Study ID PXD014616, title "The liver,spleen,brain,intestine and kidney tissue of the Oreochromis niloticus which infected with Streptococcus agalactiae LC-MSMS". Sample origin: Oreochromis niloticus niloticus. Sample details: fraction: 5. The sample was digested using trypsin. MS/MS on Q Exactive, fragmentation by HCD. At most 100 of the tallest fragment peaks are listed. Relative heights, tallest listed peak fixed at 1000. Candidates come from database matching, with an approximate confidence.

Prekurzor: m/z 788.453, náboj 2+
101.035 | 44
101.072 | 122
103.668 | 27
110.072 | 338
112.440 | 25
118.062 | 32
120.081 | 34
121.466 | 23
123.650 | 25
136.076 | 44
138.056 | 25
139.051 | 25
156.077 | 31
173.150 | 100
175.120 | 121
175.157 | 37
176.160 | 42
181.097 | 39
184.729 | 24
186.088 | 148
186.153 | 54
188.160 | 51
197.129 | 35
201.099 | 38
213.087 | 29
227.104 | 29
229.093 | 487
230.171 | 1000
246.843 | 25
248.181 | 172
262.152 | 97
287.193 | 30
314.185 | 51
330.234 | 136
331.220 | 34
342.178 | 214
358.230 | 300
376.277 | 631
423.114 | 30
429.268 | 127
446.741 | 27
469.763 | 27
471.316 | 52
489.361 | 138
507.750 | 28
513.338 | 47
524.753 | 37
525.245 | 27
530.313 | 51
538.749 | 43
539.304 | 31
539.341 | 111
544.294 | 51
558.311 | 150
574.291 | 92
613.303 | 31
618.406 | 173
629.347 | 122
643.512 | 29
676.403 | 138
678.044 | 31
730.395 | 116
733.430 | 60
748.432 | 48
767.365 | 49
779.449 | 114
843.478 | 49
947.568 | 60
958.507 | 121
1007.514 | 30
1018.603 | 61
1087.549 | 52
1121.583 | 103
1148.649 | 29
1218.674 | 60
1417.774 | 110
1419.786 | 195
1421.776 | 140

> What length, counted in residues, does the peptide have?
It contains 10 residues.

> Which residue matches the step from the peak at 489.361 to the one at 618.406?
Taking the difference yields 129.045, in agreement with glutamate (E), residue mass 129.043.

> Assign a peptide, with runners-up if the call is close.
(tmt)-QAEATIDELK(tmt)
Match confidence: very strong
Alternative assignments: none close

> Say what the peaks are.
230.171 (whole tag), 376.277 (y1), 358.230 (b1), 618.406 (y3), 558.311 (b3), 489.361 (y2), 330.234 (a1), 429.268 (b2), 629.347 (b4), 101.072 (imm(Q)), 958.507 (b7), 730.395 (b5), 779.449 (prec-H2O 2+), 1018.603 (y7), 733.430 (y4), 1218.674 (y9), 947.568 (y6), 1087.549 (b8), 530.313 (a3), 843.478 (b6)

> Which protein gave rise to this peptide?
Dynactin subunit 1 (DCTN1, I3KVE5), residues 422 to 431.

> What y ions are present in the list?
y1, y2, y3, y4, y6, y7 and y9.